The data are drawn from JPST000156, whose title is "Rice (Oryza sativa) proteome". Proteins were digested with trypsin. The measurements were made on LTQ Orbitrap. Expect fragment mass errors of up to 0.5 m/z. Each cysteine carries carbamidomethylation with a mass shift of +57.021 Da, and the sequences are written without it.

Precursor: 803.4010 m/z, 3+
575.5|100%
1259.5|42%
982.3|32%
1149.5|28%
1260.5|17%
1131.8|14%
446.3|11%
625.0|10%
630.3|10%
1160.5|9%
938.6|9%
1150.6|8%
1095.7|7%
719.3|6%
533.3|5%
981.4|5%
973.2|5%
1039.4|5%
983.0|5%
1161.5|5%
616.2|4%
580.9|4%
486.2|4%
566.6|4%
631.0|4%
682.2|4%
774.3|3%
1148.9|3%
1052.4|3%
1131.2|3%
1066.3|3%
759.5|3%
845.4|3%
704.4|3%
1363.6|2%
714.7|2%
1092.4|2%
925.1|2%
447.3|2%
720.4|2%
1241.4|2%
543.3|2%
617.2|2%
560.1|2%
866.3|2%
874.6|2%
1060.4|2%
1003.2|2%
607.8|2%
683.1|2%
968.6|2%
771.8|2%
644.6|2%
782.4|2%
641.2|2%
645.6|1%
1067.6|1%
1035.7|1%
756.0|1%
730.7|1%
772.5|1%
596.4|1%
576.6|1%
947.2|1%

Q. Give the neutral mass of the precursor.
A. Neutral mass: 2407.181 Da; formula: (m/z − 1.00728) × 3.

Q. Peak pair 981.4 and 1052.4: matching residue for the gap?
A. Gap: 71.0 | Match: alanine (A) | Residue mass: 71.0

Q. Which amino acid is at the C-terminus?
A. Residue: lysine (K).

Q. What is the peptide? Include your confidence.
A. FALLDTIKEEVPADM[Oxidation]WSPAMK
Certainty: 0.99
Alternative assignments: none

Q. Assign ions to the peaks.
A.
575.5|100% y10^2
1259.5|42% b11
982.3|32% b17^2 or y17^2
1149.5|28% y10
1260.5|17% b11 M+1
1131.8|14% b20^2
446.3|11% y4
625.0|10% y11^2
630.3|10% b11^2
1160.5|9% b10
938.6|9% b16^2
1150.6|8% y10 M+1
1095.7|7% y19^2
719.3|6% y6
533.3|5% y5
981.4|5% y8
973.2|5% none
1039.4|5% none
983.0|5% none
1161.5|5% b10 M+1
616.2|4% none
580.9|4% b10^2
486.2|4% none
566.6|4% none
631.0|4% none
682.2|4% none
774.3|3% b7
1148.9|3% none
1052.4|3% y9
1131.2|3% y20^2
1066.3|3% none
759.5|3% none
845.4|3% b15^2
704.4|3% none
1363.6|2% none
714.7|2% none
1092.4|2% none
925.1|2% y16^2
447.3|2% y4 M+1
720.4|2% y6 M+1
1241.4|2% none
543.3|2% none
617.2|2% none
560.1|2% none
866.3|2% none
874.6|2% none
1060.4|2% none
1003.2|2% none
607.8|2% none
683.1|2% none
968.6|2% none
771.8|2% none
644.6|2% none
782.4|2% none
641.2|2% none
645.6|1% none
1067.6|1% none
1035.7|1% none
756.0|1% none
730.7|1% none
772.5|1% none
596.4|1% none
576.6|1% none
947.2|1% none

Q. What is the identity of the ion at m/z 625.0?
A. It is y11^2 at m/z 625.0: the last 11 residues (VPADMWSPAMK), charge 2+.